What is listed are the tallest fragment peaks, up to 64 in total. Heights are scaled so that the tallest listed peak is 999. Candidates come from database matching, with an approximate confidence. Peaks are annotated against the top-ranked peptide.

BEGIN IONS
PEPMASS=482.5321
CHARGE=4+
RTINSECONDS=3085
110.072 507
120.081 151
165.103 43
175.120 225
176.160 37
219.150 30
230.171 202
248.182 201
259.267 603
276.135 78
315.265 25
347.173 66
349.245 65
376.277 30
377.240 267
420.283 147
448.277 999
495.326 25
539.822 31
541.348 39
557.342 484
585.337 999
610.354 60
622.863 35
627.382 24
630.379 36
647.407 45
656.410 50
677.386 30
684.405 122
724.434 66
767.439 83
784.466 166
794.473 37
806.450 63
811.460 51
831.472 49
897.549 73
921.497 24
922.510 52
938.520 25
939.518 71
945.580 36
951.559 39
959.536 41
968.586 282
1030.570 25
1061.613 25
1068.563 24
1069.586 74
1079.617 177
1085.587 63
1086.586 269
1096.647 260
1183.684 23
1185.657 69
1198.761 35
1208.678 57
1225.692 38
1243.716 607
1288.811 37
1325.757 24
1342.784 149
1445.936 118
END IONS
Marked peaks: 175.120 y1; 647.407 y3; 784.466 y4; 897.549 y5; 968.586 y6; 1096.647 y7; 1243.716 y8; 1342.784 y9; 377.240 b1; 448.277 b2; 585.337 b3; 684.405 b4; 831.472 b5; 959.536 b6; 1030.570 b7; 630.379 y3-NH3; 767.439 y4-NH3; 951.559 y6-NH3; 1079.617 y7-NH3; 539.822 y7-H2O++; 1325.757 y9-NH3; 349.245 a1; 420.283 a2; 557.342 a3; 656.410 a4; 276.135 internal FQ; 347.173 internal FQA; 495.326 internal HK(+229.16); 610.354 internal HK(+229.16)D; 110.072 imm H; 120.081 imm F; 230.171 cleaved tag
Suggested sequence: (+229.16)-FAHVFQAIHK(+229.16)DR
Confidence: very strong
Also possible: -
Theoretical neutral mass: 1926.0994 Da; Matched intensity: 74%; Bond coverage: 10 of 11; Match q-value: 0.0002; Organism: Bacillus subtilis; Observed mass: 1926.099 Da; Order not fixed by the main ion series: K10-D11

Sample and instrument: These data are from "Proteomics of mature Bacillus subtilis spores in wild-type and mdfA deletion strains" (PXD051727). The specimen is from Bacillus subtilis PY79. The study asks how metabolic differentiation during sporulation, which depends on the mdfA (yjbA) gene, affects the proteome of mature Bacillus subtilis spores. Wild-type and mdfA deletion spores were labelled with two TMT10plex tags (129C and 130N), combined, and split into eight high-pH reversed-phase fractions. Experimental condition: strain: PY79; material: mature spores; extract: high pH reversed-phase peptide fraction; fraction: 8. Digestion protease: trypsin. The instrument was Orbitrap Fusion.